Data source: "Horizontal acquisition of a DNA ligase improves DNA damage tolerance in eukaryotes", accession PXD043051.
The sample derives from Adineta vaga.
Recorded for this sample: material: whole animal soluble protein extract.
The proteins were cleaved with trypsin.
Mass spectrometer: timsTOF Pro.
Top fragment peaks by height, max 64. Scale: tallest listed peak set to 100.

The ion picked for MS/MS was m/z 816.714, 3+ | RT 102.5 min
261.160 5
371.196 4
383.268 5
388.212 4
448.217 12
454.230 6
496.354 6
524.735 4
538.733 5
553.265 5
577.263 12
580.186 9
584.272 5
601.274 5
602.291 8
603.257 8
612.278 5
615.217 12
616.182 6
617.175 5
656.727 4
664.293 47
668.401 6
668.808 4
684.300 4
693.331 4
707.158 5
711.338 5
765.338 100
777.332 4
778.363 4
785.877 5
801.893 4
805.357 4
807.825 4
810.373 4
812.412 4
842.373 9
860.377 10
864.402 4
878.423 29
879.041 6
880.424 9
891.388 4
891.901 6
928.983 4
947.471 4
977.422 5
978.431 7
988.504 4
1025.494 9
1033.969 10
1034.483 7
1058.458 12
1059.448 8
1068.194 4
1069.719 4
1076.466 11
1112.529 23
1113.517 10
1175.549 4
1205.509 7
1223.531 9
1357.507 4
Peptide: ETIQEC(cam)VSEFISFITSEASDR, high, 99%
PTMs: carbamidomethylation on C6
Calculated monoisotopic mass: 2447.1162 Da
Explained intensity: 56%
Neutral mass: 2447.120 Da
Residues the ladder does not order: E1-V7, S8-E9, A18-R21
Labelled peaks: internal FI = 261.16; internal IQE = 371.20; y4+ = 448.22; b4-H2O+ = 454.23; y5+ = 577.26; y6+ = 664.29; y7+ = 765.34; y14-H2O++ = 785.88; b7-H2O+ = 842.37; b7+ = 860.38; y8+ = 878.42; y9+ = 1025.49; b9-H2O+ = 1058.46; b9-NH3+ = 1059.45; b9+ = 1076.47; y10+ = 1112.53; b10-H2O+ = 1205.51; b10+ = 1223.53